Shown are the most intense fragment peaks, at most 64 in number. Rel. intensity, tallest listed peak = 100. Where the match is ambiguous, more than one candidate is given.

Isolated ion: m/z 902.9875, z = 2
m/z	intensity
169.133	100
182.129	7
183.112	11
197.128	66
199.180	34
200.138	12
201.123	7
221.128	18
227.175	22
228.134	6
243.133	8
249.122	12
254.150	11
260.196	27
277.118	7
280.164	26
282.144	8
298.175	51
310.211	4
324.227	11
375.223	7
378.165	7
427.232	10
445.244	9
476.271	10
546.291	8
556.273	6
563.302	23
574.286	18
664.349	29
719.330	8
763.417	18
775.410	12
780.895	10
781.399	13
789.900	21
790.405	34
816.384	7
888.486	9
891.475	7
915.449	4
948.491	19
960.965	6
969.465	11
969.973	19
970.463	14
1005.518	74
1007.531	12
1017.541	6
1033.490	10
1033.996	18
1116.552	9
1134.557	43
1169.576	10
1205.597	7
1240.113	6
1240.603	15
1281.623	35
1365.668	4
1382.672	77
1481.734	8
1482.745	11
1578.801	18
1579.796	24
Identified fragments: {"169.13": "PV-CO internal", "1382.67": "y13", "1005.52": "y10", "197.13": "PV internal", "298.18": "PVT internal", "1134.56": "y11", "1281.62": "y12", "790.41": "y15²⁺ isotope", "199.18": "a2", "664.35": "y6", "260.20": "y2", "280.16": "PVT-H2O internal", "1579.80": "y15 isotope", "563.30": "y5", "227.18": "b2", "789.90": "y15²⁺", "948.49": "y9", "221.13": "TF-CO internal", "1578.80": "y15", "763.42": "y7", "574.29": "PVTFE internal", "781.40": "y15-H2O²⁺ isotope", "249.12": "TF internal", "200.14": "QV-CO internal", "1482.75": "y14 isotope", "324.23": "b3", "183.11": "VT-H2O internal", "780.90": "y15-H2O²⁺", "476.27": "y4", "445.24": "PVTF internal", "1116.55": "y11-H2O", "1481.73": "y14", "375.22": "y3", "277.12": "FE internal", "891.48": "y8", "378.17": "TFE internal", "201.12": "VT internal", "228.13": "QV internal", "310.21": "LPV internal"}
Leading candidate: LLPVTFEGGQVTSTDLK
Conf.: 99%
Close rivals: none
Formula: C81H133N19O27
Theoretical neutral mass: 1803.9618 Da
Error: -0.8 ppm
Bonds covered: 14 of 16
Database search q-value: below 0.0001
Protein: Anaerobically-induced outer membrane porin OprE (oprE, G3XDA5)
Location: 161-177
Order taken from the database: L16-K17

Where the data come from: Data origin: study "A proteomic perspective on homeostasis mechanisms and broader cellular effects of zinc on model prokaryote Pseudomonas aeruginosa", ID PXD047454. organism=Pseudomonas aeruginosa PAO1. Recorded for this sample: material: cells; medium: M9 minimal medium; time: 16 h (mid-log phase). Proteins were digested with trypsin. Spectra were acquired on Q Exactive.